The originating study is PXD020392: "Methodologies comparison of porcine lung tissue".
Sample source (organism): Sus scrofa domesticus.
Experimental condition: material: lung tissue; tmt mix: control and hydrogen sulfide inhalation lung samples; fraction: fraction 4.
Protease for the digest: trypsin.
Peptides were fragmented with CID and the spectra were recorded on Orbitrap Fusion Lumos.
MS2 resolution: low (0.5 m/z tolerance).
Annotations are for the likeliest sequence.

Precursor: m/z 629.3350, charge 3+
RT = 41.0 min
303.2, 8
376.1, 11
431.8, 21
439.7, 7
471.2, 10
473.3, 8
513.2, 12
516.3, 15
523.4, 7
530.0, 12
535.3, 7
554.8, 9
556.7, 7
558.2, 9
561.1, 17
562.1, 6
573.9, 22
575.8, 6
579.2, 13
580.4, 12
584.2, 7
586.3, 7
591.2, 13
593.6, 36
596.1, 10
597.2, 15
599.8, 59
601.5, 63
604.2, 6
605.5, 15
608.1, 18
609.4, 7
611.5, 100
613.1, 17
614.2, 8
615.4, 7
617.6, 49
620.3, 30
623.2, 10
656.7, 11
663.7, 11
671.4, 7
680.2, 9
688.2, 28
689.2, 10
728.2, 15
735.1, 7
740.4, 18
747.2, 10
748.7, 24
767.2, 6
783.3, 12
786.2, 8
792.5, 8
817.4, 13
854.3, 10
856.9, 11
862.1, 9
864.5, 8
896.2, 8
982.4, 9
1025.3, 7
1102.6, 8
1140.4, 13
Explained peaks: y2 303.2; y7 688.2; y8 817.4; y9++ 473.3; y11++ 573.9; y13++ 680.2; b5 740.4; b6 854.3; b8++ 535.3; b9++ 599.8; b11++ 656.7; b13++ 748.7; b14++ 792.5; b15++ 856.9; y6-H2O 613.1; b4-H2O 609.4; b14-H2O++ 783.3; y7 13C 689.2
Shortlist:
1) [+229.1629]-ALNVINSQEGGPSSQR, high
Chemical formula: C75[13C]4H133N24[15N]O28; Precursor error: -1.3 ppm; Matched intensity: 29%; Bonds covered: 10 of 15; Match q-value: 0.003; Cleavage: one end was not made by the enzyme; Order not shown by the fragments: A1-N3, V4-I5, P12-S13